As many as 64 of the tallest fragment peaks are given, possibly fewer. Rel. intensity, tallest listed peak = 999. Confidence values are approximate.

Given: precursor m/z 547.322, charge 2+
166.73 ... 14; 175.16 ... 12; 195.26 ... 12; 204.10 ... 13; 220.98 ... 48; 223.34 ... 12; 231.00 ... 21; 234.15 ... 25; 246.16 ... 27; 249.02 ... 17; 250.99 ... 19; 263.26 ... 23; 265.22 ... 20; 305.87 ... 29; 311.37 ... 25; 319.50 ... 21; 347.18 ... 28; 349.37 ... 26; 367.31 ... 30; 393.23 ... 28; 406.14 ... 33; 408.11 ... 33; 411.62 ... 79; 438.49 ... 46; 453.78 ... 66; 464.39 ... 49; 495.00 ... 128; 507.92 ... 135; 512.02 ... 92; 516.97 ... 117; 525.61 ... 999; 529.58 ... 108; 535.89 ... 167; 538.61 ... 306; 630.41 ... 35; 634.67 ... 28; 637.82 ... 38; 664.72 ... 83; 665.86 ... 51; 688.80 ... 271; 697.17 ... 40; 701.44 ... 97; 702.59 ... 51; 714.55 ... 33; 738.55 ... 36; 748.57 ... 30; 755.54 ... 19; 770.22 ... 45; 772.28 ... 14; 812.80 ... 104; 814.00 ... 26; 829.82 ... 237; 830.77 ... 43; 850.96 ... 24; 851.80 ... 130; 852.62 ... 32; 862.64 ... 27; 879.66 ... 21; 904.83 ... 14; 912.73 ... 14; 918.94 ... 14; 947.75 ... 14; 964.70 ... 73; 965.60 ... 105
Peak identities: y_2 (234.15), y_3 (347.18), b_3 (393.23), b_4 (464.39), p-H2O++ (538.61), y_6 (630.41), y_7 (701.44), y_7 isotope (702.59), y_8 (829.82), y_8 isotope (830.77)
Candidate: [+26.0157]-THQALGILSK (85%)
Share of listed intensity explained: 20%
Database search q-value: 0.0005
Protein match: Lamina-associated polypeptide 2, isoform alpha (TMPO, P42166)
Residues: 611-620
Observed mass: 1092.629 Da
Order taken from the database: T1-H2, L5-I7, S9-K10

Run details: The biological source of the sample is Homo sapiens. Experimental condition: strain: MCF-7; material: cells; extract: immunoprecipitate, in-gel trypsin digest. Proteins were cut into peptides with trypsin. Fragment m/z values are accurate only to about 0.5.